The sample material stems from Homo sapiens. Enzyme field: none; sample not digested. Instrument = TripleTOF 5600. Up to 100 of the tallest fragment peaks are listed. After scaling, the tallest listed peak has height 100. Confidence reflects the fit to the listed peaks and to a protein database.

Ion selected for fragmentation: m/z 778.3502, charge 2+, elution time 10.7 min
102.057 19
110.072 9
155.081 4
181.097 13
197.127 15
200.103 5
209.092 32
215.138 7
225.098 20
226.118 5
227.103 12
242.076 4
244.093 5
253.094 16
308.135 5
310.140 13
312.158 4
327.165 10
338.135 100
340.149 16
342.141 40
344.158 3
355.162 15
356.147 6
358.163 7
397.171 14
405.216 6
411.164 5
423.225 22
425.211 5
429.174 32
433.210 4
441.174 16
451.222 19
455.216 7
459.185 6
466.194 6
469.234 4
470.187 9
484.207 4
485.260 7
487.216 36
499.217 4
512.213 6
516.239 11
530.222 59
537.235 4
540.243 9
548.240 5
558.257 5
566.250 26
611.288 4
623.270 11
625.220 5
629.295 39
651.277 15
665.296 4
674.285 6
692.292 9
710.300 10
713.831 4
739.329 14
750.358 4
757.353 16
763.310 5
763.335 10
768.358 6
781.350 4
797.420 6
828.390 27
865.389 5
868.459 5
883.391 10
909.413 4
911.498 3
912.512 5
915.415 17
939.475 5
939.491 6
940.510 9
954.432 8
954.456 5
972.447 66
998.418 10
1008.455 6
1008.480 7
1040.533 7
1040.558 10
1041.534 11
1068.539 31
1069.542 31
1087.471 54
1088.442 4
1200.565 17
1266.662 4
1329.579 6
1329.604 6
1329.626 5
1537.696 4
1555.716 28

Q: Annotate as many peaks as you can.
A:
102.057,a1
110.072,immonium H
200.103,int(AQ)
209.092,b2-18
225.098,int(SH)
227.103,b2
253.094,int(HD)
338.135,b3-18
342.141,y3
344.158,int(GSAQ)
356.147,b3
358.163,int(ELD)
411.164,y4-18
429.174,y4
441.174,int(TSHD)
451.222,b4-18
455.216,int(PELD)
469.234,b4
512.213,y5-18
530.222,y5
566.250,b5-18
611.288,y6-18
623.270,b6-18
629.295,y6
665.296,y13(2+)
710.300,b7-18
713.831,y14(2+)
739.329,y7-18
757.353,y7
781.350,b8-18
828.390,y8
909.413,b9-18
915.415,y9
954.432,y10-18
972.447,y10
1008.455,b10-18
1087.471,y11
1200.565,y12
1329.604,y13

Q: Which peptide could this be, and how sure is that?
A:
  EPELDGSAQVTSHDA [very strong, 99%]

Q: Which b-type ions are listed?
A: b2, b3 and b4.

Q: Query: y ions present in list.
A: y3, y4, y5, y6, y7, y8, y9, y10, y11, y12, y13 and y14.